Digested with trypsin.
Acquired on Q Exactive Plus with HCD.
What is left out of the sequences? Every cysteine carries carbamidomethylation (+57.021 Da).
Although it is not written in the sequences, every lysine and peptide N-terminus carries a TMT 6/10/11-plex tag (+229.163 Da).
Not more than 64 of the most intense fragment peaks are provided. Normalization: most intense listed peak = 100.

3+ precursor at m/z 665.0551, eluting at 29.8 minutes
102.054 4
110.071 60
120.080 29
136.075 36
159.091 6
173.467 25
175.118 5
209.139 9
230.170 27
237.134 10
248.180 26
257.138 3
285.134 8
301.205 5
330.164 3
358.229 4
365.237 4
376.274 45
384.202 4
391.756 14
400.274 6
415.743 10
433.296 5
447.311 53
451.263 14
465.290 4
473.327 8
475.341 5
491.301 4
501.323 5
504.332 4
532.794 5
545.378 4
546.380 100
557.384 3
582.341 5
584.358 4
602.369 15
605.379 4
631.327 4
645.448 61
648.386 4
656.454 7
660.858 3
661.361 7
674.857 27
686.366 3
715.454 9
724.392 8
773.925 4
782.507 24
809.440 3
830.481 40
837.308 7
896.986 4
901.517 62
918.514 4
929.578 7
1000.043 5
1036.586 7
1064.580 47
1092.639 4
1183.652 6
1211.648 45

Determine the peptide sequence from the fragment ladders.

For the precursor at m/z 665.0551 in charge state 3+, the neutral mass is 1992.143 Da.

Reading from the C-terminal end, the y series starts at water plus a proton (19.018):
y1 376.274: +357.256 = K(+229.16)
y2 447.311: +71.037 = A
y3 546.380: +99.069 = V
y4 645.448: +99.068 = V
y5 782.507: +137.059 = H
y6 929.578: +147.071 = F
y7 1092.639: +163.061 = Y
Between the last y ion and the whole peptide (MH+): 900.51 = an open gap

b ladder as read from the N-terminus, with a proton (1.007) as the base:
b1 301.205: +300.198 = A with the terminal +229.16
b2 400.274: +99.069 = V
b3 501.323: +101.049 = T
b4 602.369: +101.046 = T
b5 715.454: +113.085 = L/I
b6 830.481: +115.027 = D
b7 901.517: +71.036 = A
b8 1064.580: +163.063 = Y
b9 1211.648: +147.068 = F

The peptide assignment is AVTTIDAYFHVVAK, for which the calculated mass is 1992.145 Da. The masses do not tell L from I, so that choice is not read from the ladders.

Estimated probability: 99%
What each peak is: 376.27 -> y(1), 447.31 -> y(2), 546.38 -> y(3), 645.45 -> y(4), 782.51 -> y(5), 391.76 -> y(5)^2, 929.58 -> y(6), 465.29 -> y(6)^2, 1092.64 -> y(7), 582.34 -> y(8)^2, 301.21 -> b(1), 400.27 -> b(2), 501.32 -> b(3), 602.37 -> b(4), 715.45 -> b(5), 830.48 -> b(6), 901.52 -> b(7), 1064.58 -> b(8), 1211.65 -> b(9), 674.86 -> b(10)^2, 724.39 -> b(11)^2, 773.93 -> b(12)^2, 809.44 -> b(13)^2, 584.36 -> b(4)-18, 473.33 -> a(3), 1036.59 -> a(8), 1183.65 -> a(9), 209.14 -> HV-28 internal, 237.13 -> HV internal, 257.14 -> FH-28 internal, 285.13 -> FH internal, 330.16 -> TID internal, 384.20 -> FHV internal, 110.07 -> immonium H, 120.08 -> immonium F, 136.08 -> immonium Y, 230.17 -> cleaved tag